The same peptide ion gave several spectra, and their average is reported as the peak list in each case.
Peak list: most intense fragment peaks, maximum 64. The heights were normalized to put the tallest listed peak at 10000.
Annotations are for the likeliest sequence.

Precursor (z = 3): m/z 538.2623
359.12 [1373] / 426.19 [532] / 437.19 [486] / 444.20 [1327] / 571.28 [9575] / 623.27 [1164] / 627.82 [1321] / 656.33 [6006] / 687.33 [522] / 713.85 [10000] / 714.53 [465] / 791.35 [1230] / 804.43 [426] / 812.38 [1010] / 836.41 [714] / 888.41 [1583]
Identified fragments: 713.85 [y12^2+]; 571.28 [y9^2+]; 656.33 [y11^2+]; 888.41 [y7]; 359.12 [b4]; 627.82 [y10^2+]; 791.35 [y6]; 623.27 [y4]; 437.19 [y3]
ID: GEDGLPRPPAWMMR (confidence 99%)
Mods: none
Elemental formula: C70H109N21O19S2
Theoretical neutral mass: 1611.7650 Da

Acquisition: The material is from Zea mays. Note that fragmentation was by CID.